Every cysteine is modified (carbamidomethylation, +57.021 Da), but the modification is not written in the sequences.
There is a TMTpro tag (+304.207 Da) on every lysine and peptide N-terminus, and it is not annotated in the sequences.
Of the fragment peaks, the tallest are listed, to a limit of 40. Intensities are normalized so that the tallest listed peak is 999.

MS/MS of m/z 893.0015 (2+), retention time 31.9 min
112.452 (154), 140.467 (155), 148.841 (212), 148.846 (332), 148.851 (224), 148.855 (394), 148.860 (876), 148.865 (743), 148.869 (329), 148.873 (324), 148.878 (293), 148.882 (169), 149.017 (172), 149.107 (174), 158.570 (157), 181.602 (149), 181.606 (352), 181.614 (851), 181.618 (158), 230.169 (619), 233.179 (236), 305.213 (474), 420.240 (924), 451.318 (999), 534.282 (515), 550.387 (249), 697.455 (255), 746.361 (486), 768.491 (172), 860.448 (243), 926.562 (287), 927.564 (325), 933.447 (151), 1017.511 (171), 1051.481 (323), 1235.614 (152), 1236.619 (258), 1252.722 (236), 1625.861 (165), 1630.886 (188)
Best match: DNPDLGTAFVK (99%)
Chemical formula: C68[13C]14H131N15[15N]4O24 | Mass error: -4.5 ppm | Intensity explained: 37% | Protein: Arf-GAP with SH3 domain, ANK repeat and PH domain-containing protein 1 (ASAP1, Q9ULH1) | Taxon: Homo sapiens | Neutral mass: 1783.988 Da | Order taken from the database: P3-D4, G6-T7
Interpreted peaks: 451.318 y1, 550.387 y2, 697.455 y3, 768.491 y4, 926.562 y6, 420.240 b1, 534.282 b2, 746.361 b4, 1017.511 b7, 1235.614 b9, 305.213 whole tag, 927.564 y6 M+1

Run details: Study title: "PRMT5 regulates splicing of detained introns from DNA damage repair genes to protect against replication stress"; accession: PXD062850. The sample was obtained from Homo sapiens. Recorded for this sample: material: Merkel cell carcinoma cells. For digestion, trypsin was used. Which instrument and fragmentation? Orbitrap Eclipse and HCD.